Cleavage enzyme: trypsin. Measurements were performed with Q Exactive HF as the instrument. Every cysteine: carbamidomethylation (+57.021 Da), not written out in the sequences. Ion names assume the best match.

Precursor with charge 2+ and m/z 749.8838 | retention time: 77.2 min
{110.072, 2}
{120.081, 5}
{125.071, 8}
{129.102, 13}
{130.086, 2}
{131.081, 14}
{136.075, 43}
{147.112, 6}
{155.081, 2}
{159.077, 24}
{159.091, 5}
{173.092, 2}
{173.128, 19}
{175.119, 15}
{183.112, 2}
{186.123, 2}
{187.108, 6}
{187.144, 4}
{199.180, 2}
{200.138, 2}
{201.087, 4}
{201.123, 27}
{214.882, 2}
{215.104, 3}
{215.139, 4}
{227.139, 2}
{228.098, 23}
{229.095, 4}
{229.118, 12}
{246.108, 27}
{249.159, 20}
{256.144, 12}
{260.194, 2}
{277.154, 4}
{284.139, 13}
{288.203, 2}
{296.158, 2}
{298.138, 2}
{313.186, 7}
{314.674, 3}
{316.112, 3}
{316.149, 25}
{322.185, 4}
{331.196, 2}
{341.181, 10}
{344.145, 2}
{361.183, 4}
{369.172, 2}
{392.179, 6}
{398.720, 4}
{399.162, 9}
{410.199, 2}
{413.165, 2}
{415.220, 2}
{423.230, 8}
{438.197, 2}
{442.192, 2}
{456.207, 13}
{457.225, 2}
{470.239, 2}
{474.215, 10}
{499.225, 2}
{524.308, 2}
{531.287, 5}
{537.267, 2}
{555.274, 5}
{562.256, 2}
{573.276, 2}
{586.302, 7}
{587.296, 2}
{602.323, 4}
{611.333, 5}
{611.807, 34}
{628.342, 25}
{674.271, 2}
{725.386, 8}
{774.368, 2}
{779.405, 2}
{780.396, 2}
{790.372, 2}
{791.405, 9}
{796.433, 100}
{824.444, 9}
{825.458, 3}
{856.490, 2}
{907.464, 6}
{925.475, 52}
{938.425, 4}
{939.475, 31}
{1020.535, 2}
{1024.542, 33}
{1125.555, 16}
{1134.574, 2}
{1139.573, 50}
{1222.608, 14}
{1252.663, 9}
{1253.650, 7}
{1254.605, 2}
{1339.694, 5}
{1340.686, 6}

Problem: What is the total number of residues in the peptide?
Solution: 12 residues long.

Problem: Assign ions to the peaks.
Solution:
147.112	y1
260.194	y2
524.308	y4
611.333	y5
725.386	y6
824.444	y7
939.475	y8
470.239	y8^2+
1125.555	y9
1222.608	y10
611.807	y10^2+
277.154	b2
774.368	b6
129.102	y1-H2O
130.086	y1-NH3
249.159	a2
399.162	int(PWD)
136.075	Imm-Y
159.091	Imm-W

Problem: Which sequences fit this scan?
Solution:
1) LYPWDVNSTYIK - 99%
Probably mixed in: DLYANNVLSGGTTM(ox)YPGIADR, 3+, precursor 748.69. Ions: y1 175.119, b2 229.118, y3 361.183, b3 392.179, y5 531.287, y6 628.342, b7 790.372, y7 791.405